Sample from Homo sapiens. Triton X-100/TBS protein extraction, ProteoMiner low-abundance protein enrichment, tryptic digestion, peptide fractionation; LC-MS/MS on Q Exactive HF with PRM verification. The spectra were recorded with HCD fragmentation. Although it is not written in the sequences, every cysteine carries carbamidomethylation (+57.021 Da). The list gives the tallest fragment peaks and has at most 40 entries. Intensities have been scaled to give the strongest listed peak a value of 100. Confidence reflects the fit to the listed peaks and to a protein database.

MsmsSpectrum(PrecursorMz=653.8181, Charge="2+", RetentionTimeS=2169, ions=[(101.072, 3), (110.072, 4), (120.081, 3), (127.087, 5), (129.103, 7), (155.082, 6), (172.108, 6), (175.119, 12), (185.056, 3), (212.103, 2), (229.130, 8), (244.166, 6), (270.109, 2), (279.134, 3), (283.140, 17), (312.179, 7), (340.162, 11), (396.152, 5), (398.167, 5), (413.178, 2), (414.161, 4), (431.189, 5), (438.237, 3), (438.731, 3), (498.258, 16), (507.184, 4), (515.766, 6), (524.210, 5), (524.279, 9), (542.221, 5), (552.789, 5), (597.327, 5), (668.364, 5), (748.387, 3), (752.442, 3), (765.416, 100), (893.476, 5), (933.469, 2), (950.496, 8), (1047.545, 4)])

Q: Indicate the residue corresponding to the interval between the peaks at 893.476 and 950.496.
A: Observed difference: 57.020. Matching residue: glycine (G). Residue mass: 57.021.

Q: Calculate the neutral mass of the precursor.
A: Neutral mass: 1305.622 Da; formula: (m/z − 1.00728) × 2.

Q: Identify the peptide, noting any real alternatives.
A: N(deam)SGPGQPAVWHR 0.99

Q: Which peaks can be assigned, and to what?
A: 101.072 -> immonium Q, 110.072 -> immonium H, 127.087 -> int GP-CO, 155.082 -> int GP, 175.119 -> y1, 185.056 -> b2-H2O, 212.103 -> int GPG, 283.140 -> int PGQ, 312.179 -> y2, 340.162 -> int GPGQ, 396.152 -> b5-H2O, 414.161 -> b5, 438.731 -> y7-NH3^2, 498.258 -> y3, 515.766 -> y9-NH3^2, 524.210 -> b6-H2O, 524.279 -> y9^2, 542.221 -> b6, 552.789 -> y10^2, 597.327 -> y4, 668.364 -> y5, 748.387 -> y6-NH3, 765.416 -> y6, 893.476 -> y7, 933.469 -> y8-NH3, 950.496 -> y8, 1047.545 -> y9

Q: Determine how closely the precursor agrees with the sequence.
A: theoretical_mz=653.8180; error=+0.2 ppm.

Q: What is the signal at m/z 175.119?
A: Identity of m/z 175.119: y1 - the last residue (R), charge 1+.

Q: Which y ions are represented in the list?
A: y1, y2, y3, y4, y5, y6, y7, y8, y9 and y10.